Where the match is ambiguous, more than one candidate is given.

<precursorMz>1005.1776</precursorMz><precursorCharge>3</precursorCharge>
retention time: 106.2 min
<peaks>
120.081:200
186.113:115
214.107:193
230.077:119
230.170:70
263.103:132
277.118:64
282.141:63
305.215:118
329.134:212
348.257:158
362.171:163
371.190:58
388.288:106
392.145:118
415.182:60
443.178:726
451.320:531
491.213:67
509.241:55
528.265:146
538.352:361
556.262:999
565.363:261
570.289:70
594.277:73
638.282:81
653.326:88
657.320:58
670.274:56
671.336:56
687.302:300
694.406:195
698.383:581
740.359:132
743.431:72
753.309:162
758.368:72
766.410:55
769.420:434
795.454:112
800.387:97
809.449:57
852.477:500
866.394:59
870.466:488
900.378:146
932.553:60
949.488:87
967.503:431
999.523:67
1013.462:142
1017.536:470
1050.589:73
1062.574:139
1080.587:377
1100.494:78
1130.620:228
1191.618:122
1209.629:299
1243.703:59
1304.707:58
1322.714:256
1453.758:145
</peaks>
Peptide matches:
1. FDVFEDFISPTTAAQTLLFTAC[Carbamidomethyl]SK[TMTpro] (0.99)
Modifications: carbamidomethylation on C22 and a TMTpro tag on K24
Molecular formula: C132[13C]7H210N28[15N]2O42S
Mass error: -0.2 ppm
Share of listed intensity explained: 40%
Backbone bonds with an ion: 16 of 23
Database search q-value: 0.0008
Precursor neutral mass: 3012.511 Da
Stretches of unproven order: F1-D2, P10-T16
Assigned peaks:
<peaks>
120.081:200 = immonium F
186.113:115 = ?
214.107:193 = ?
230.077:119 = ?
230.170:70 = ?
263.103:132 = b2
277.118:64 = ?
282.141:63 = ?
305.215:118 = whole tag
329.134:212 = ?
348.257:158 = ?
362.171:163 = b3
371.190:58 = internal PTTA
388.288:106 = ?
392.145:118 = internal FED
415.182:60 = ?
443.178:726 = ?
451.320:531 = y1
491.213:67 = internal DVFE
509.241:55 = b4
528.265:146 = ?
538.352:361 = y2
556.262:999 = ?
565.363:261 = ?
570.289:70 = internal PTTAAQ
594.277:73 = ?
638.282:81 = b5
653.326:88 = ?
657.320:58 = ?
670.274:56 = ?
671.336:56 = ?
687.302:300 = ?
694.406:195 = ?
698.383:581 = y3
740.359:132 = ?
743.431:72 = ?
753.309:162 = b6
758.368:72 = ?
766.410:55 = ?
769.420:434 = y4
795.454:112 = ?
800.387:97 = ?
809.449:57 = ?
852.477:500 = ?
866.394:59 = ?
870.466:488 = y5
900.378:146 = b7
932.553:60 = ?
949.488:87 = ?
967.503:431 = ?
999.523:67 = y6-H2O
1013.462:142 = b8
1017.536:470 = y6
1050.589:73 = ?
1062.574:139 = ?
1080.587:377 = ?
1100.494:78 = b9
1130.620:228 = y7
1191.618:122 = ?
1209.629:299 = ?
1243.703:59 = y8
1304.707:58 = ?
1322.714:256 = ?
1453.758:145 = ?
</peaks>

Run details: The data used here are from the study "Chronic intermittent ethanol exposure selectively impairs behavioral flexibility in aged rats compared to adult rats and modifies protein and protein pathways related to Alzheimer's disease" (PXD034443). The biological source of the sample is Rattus norvegicus. The sample: material: hippocampus; time: young adult (8 weeks old at start); tmt mix: ethanol gavage and water gavage rats; fraction: 11. Proteolysis: trypsin. What were the spectra measured on? Q Exactive HF.